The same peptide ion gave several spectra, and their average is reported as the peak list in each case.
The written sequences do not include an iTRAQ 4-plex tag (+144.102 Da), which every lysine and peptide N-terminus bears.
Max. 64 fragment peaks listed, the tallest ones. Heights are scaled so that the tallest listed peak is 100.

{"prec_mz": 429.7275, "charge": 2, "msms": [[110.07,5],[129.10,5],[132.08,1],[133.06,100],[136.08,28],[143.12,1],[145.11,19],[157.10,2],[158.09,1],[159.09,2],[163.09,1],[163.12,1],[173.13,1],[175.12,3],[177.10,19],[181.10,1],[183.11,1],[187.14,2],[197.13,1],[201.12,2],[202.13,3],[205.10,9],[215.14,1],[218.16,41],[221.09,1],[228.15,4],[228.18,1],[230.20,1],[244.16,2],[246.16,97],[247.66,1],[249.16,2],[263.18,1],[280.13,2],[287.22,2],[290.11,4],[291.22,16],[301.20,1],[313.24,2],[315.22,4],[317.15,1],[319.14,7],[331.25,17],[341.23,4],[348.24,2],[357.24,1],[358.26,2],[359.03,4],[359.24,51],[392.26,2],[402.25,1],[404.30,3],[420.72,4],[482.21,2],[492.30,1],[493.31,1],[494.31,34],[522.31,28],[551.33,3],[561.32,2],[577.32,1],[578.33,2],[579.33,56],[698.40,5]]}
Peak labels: 133.06 -> y2 +GG, 280.13 -> y3 +F, 246.16 -> b1 +T, 359.24 -> b2 +L, 522.31 -> b3 +Y, 579.33 -> b4 +G, 319.14 -> y4-H2O, 341.23 -> b2-H2O, 561.32 -> b4-H2O, 218.16 -> a1, 331.25 -> a2, 494.31 -> a3, 551.33 -> a4, 420.72 -> p-H2O(2+), 177.10 -> GF-CO internal, 205.10 -> GF internal, 221.09 -> YG internal, 136.08 -> Y immonium, 145.11 -> whole tag
Best match: TLYGFGG
Confidence: almost certain
Elemental formula: C38[13C]3H59N8[15N]O11 | Monoisotopic mass: 857.4405 Da | Bond coverage: 5 of 6 | Residues the ladder does not order: none

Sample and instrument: The sample derives from Plasmodium falciparum. Acquired with HCD fragmentation.